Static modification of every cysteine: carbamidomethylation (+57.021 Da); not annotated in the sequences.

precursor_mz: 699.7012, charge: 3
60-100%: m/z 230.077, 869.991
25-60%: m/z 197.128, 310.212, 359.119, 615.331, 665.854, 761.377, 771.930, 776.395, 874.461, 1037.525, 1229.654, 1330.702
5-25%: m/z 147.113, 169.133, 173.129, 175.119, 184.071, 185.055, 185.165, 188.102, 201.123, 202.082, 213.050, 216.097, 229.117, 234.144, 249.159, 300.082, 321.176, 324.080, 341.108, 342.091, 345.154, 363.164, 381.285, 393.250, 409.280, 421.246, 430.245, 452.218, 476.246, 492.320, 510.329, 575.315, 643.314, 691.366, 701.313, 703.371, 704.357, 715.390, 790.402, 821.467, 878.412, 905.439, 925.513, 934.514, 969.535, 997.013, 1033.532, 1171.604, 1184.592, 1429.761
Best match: NDEPVLVTPVKEPQVMSSK
Est. probability: 99%
Mods: none | Theoretical neutral mass: 2096.0824 Da | Precursor mass error: -0.3 ppm | Share of listed intensity explained: 64% | Backbone bonds with an ion: 14 of 18 | Protein: PPM-type phosphatase domain-containing protein (A0A7M7G8C3) | Protein's organism: Nasonia vitripennis | Order taken from the database: N1-D2, P9-V10, P13-V15
Interpreted peaks: 869.991 = y16++; 230.077 = b2+; 1229.654 = y11+; 359.119 = b3+; 771.930 = y14++; 776.395 = y7+; 665.854 = y12++; 615.331 = y11++; 310.212 = PVL internal; 197.128 = PV internal; 1330.702 = y12+; 169.133 = PV-CO internal; 202.082 = a2+; 201.123 = VT internal; 213.050 = b2-NH3+; 821.467 = y15++; 905.439 = y8+; 409.280 = PVLV internal; 342.091 = b3-NH3+; 510.329 = PVLVT internal; 715.390 = y13++; 1033.532 = y9+; 934.514 = y17++; 147.113 = y1+; 321.176 = y3+; 234.144 = y2+; 173.129 = VT-CO internal; 452.218 = y4+; 925.513 = y17-H2O++; 1429.761 = y13+; 341.108 = b3-H2O+
Likely interfering peptide: NTFYLGEVGNASK, charge 2, m/z 700.35; its peaks: 216.097 = b2+; 363.164 = b3+; 476.246 = y5+; 575.315 = y6+; 704.357 = y7+; 761.377 = y8+; 874.461 = y9+; 1037.525 = y10+; 1184.592 = y11+

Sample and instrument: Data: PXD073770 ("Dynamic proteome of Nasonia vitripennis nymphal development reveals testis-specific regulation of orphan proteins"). Species: Nasonia vitripennis. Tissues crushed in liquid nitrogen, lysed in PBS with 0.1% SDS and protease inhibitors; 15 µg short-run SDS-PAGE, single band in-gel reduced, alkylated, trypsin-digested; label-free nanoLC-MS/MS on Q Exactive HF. Proteins were proteolysed with trypsin. Note that the instrument was Q Exactive HF.